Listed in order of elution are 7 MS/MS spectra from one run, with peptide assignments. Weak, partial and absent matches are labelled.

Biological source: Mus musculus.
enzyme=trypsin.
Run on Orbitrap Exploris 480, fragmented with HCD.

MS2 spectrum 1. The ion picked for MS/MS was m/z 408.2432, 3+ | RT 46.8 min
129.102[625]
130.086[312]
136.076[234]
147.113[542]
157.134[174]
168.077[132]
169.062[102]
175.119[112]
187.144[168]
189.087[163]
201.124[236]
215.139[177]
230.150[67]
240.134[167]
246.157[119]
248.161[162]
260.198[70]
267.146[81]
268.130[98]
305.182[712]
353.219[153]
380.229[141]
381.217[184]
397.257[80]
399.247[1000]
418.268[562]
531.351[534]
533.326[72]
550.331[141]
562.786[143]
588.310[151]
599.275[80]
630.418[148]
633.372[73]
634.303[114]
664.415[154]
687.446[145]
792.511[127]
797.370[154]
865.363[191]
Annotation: y(1) +K at 147.11, y(2) +I at 260.20, y(3) +H at 397.26, y(6) +GPL at 664.42, y(7) +K at 792.51, y(1)-H2O at 129.10, y(1)-NH3 at 130.09, y(3)-NH3 at 380.23, a(2) at 189.09
Sequence: SETIKGPLHIK
Posterior probability: 90%
Could also be: none found
Precursor error: -0.3 ppm | Species: Mus musculus | Precursor neutral mass: 1221.708 Da
Probable second peptide in the scan: QGVLLGTK (2+, m/z 408.25): y(2) at 248.16, y(3) at 305.18, y(4) at 418.27, y(5) at 531.35, y(6) at 630.42, y(7) at 687.45

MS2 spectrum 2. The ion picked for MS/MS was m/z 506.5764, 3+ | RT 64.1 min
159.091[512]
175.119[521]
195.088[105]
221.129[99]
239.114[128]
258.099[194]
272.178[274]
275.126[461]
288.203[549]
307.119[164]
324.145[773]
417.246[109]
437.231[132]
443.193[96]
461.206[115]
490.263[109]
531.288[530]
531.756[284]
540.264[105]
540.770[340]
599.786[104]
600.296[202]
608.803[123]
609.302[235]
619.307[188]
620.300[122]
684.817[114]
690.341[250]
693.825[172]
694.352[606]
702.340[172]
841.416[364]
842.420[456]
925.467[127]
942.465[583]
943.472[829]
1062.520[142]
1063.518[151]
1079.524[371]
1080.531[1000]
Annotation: y(1) +R at 175.12, y(2) +L at 288.20, y(4) +DS at 490.26, y(5) +E at 619.31, y(6) +A at 690.34, imm W at 159.09
Sequence: HKWNDFAEDSLR
Posterior probability: 75%
Could also be: none found
Precursor neutral mass: 1516.707 Da

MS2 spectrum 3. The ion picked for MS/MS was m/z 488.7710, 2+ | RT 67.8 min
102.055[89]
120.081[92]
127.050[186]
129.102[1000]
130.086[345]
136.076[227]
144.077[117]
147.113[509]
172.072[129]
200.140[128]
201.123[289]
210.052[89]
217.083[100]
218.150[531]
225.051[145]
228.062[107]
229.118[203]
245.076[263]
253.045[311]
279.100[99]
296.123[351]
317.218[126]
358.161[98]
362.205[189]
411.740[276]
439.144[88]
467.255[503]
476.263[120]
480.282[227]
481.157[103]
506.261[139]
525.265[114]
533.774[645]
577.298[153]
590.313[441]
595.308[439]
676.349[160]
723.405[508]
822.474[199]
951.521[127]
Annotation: -
Sequence: no peptide assigned
Precursor neutral mass: 975.527 Da
A peptide near this m/z would explain some peaks: NGDLDEVKDYVAK (3+, m/z 489.24): y(1) at 147.11, b(2) at 172.07, y(2) at 218.15, y(3) at 317.22, y(4) at 480.28, y(5) at 595.31, y(6) at 723.41, y(7) at 822.47, y(8) at 951.52

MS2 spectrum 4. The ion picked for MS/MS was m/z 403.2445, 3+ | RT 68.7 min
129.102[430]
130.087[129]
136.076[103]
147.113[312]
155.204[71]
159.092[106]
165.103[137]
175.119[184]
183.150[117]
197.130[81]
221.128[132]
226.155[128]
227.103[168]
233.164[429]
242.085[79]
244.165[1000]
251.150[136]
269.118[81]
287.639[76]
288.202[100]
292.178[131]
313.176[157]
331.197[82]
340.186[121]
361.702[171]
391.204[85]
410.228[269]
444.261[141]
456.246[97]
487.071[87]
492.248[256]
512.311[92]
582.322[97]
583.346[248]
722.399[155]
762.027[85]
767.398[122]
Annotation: y(1) +K at 147.11, y(2) +P at 244.17, y(5) +PEL at 583.35, y(5)^2 at 292.18, y(1)-H2O at 129.10, y(1)-NH3 at 130.09, y(2)-H2O at 226.16, internal LPE at 340.19
Sequence: KHVFLPELPK
Posterior probability: 75%
Could also be: none found
Precursor neutral mass: 1206.712 Da

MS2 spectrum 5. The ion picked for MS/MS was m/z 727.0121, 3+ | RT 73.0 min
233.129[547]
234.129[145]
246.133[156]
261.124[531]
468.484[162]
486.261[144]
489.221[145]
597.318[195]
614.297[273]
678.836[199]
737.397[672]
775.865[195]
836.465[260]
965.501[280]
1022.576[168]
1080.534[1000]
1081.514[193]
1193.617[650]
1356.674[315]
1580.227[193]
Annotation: -
Sequence: unidentified
Precursor neutral mass: 2178.014 Da

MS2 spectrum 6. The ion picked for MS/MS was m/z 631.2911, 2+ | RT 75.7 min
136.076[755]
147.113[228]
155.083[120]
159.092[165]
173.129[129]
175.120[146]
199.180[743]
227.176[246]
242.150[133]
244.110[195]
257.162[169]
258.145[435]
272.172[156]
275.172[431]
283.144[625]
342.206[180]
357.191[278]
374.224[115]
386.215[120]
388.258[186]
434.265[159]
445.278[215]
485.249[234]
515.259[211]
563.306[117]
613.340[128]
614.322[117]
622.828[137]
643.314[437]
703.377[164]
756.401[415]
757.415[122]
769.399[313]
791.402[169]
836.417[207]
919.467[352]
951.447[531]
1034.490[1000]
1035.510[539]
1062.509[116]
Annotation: y(1) +K at 147.11, y(4) +STV at 434.27, y(5) +E at 563.31, y(7) +SW at 836.42, y(8) +D at 951.45, a(2) at 283.14, imm Y at 136.08, imm W at 159.09
Sequence: FYDSWESTVK
Posterior probability: 85%
Could also be: none found
Precursor error: +1.1 ppm | Species: Mus musculus | Precursor neutral mass: 1260.568 Da
Probable second peptide in the scan: LLDYLQENPR (2+, m/z 630.83): y(1) at 175.12, b(2) at 227.18, y(2) at 272.17, b(3) at 342.21, y(3) at 386.22, y(4) at 515.26, y(5) at 643.31, y(6) at 756.40, y(7) at 919.47, y(8) at 1034.49

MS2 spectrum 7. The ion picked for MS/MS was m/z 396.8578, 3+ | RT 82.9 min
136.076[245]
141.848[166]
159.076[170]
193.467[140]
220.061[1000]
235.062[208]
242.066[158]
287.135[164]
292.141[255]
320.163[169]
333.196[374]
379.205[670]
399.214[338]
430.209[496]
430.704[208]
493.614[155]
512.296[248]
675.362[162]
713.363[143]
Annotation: -
Sequence: unassigned
Precursor neutral mass: 1187.552 Da